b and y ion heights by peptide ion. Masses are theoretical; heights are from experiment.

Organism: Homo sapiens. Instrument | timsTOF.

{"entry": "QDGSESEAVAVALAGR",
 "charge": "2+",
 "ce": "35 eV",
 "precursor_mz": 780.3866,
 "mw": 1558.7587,
 "ms2": {"232.140": [35, "y2"], "301.114": [52, "b3"], "388.146": [33, "b4"], "416.262": [53, "y4"], "487.299": [23, "y5"], "517.189": [18, "b5"], "586.367": [23, "y6"], "657.404": [100, "y7"], "733.263": [14, "b7"], "756.473": [15, "y8"], "804.301": [18, "b8"], "827.510": [24, "y9"], "903.369": [22, "b9"], "956.552": [36, "y10"], "974.406": [30, "b10"], "1043.584": [17, "y11"], "1073.475": [28, "b11"], "1172.627": [28, "y12"], "1316.680": [14, "y14"], "1431.707": [22, "y15"]}}

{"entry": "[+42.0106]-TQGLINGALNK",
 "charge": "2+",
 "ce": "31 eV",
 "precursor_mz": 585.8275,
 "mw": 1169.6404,
 "ms2": {"261.156": [45, "y2"], "442.230": [17, "b4"], "502.298": [21, "y5"], "555.314": [25, "b5"], "616.341": [100, "y6"], "729.425": [37, "y7"], "842.509": [93, "y8"], "910.499": [23, "b9"]}}

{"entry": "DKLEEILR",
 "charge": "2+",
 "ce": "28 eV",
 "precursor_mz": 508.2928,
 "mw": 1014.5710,
 "ms2": {"244.129": [17, "b2"], "288.203": [7, "y2"], "357.213": [23, "b3"], "401.287": [8, "y3"], "486.256": [12, "b4"], "530.330": [16, "y4"], "615.298": [8, "b5"], "659.372": [27, "y5"], "728.383": [16, "b6"], "772.456": [100, "y6"], "841.467": [9, "b7"]}}

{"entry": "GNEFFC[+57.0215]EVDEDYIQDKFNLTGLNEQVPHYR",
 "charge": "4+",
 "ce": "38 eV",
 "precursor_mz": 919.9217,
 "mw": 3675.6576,
 "ms2": {"286.651": [100, "y4 2+"], "301.114": [70, "b3"], "448.183": [89, "b4"], "464.735": [16, "y7 2+"], "475.241": [32, "y3"], "572.294": [97, "y4"], "578.299": [68, "y9 2+"], "595.251": [41, "b5"], "606.810": [76, "y10 2+"], "657.333": [32, "y11 2+"], "671.362": [36, "y5"], "713.875": [73, "y12 2+"], "755.282": [24, "b6"], "799.421": [30, "y6"], "884.324": [34, "b7"], "928.464": [34, "y7"], "965.992": [32, "y16 2+"], "983.393": [61, "b8"], "1030.021": [66, "y17 2+"], "1042.506": [82, "y8"], "1068.946": [21, "b17 2+"], "1098.420": [77, "b9"], "1155.591": [18, "y9"], "1168.095": [44, "y19 2+"], "1212.612": [33, "y10"], "1225.609": [79, "y20 2+"], "1290.130": [58, "y21 2+"], "1313.660": [23, "y11"], "1342.489": [30, "b11"], "1347.643": [26, "y22 2+"], "1397.178": [40, "y23 2+"], "1461.699": [46, "y24 2+"], "1503.659": [62, "b25 2+"], "1541.714": [24, "y25 2+"]}}

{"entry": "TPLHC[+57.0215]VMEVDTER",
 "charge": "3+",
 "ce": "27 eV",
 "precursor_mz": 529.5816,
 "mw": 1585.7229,
 "ms2": {"304.162": [32, "y2"], "305.144": [73, "b5 2+"], "310.156": [61, "y5 2+"], "405.209": [90, "y3"], "420.199": [27, "b7 2+"], "449.251": [38, "b4"], "484.720": [57, "b8 2+"], "520.236": [100, "y4"], "534.254": [52, "b9 2+"], "609.281": [16, "b5"], "619.305": [73, "y5"], "638.276": [48, "y10 2+"], "642.292": [33, "b11 2+"], "708.350": [71, "b6"], "743.345": [53, "y12 2+"], "748.347": [90, "y6"], "839.390": [26, "b7"], "879.388": [26, "y7"], "968.433": [24, "b8"], "978.456": [31, "y8"], "1138.487": [21, "y9"]}}

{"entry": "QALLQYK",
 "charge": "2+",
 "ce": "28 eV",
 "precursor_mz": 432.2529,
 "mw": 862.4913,
 "ms2": {"310.176": [25, "y2"], "313.187": [22, "b3"], "426.271": [24, "b4"], "438.235": [100, "y3"], "551.319": [59, "y4"], "554.330": [24, "b5"], "664.403": [21, "y5"], "717.393": [17, "b6"], "735.440": [53, "y6"]}}

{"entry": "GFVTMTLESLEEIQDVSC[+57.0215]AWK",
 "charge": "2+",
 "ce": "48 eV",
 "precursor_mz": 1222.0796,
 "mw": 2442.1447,
 "ms2": {"404.229": [62, "y3"], "564.260": [34, "y4"], "637.301": [66, "b6"], "651.292": [70, "y5"], "750.360": [65, "y6"], "750.385": [71, "b7"], "879.428": [100, "b8"], "966.460": [53, "b9"], "993.446": [84, "y8"], "1079.544": [67, "b10"], "1106.530": [47, "y9"], "1208.587": [83, "b11"], "1235.573": [73, "y10"], "1337.629": [34, "b12"], "1364.615": [38, "y11"], "1450.713": [42, "b13"], "1477.699": [76, "y12"], "1564.731": [53, "y13"], "1693.774": [99, "y14"], "1693.799": [65, "b15"]}}

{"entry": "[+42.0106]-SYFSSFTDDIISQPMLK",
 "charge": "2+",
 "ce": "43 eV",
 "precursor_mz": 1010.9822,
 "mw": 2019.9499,
 "ms2": {"293.113": [65, "b2"], "440.182": [53, "b3"], "488.290": [71, "y4"], "527.214": [100, "b4"], "616.349": [79, "y5"], "703.381": [63, "y6"], "761.314": [74, "b6"], "816.465": [26, "y7"], "862.362": [86, "b7"], "1092.416": [50, "b9"], "1260.650": [35, "y11"]}}

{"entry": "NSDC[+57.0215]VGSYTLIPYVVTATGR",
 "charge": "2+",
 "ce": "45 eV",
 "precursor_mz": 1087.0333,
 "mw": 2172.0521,
 "ms2": {"633.230": [58, "b6"], "963.526": [78, "y9"], "984.373": [51, "b9"], "1076.610": [24, "y10"], "1097.457": [56, "b10"], "1189.694": [42, "y11"], "1210.541": [100, "b11"], "1290.742": [46, "y12"]}}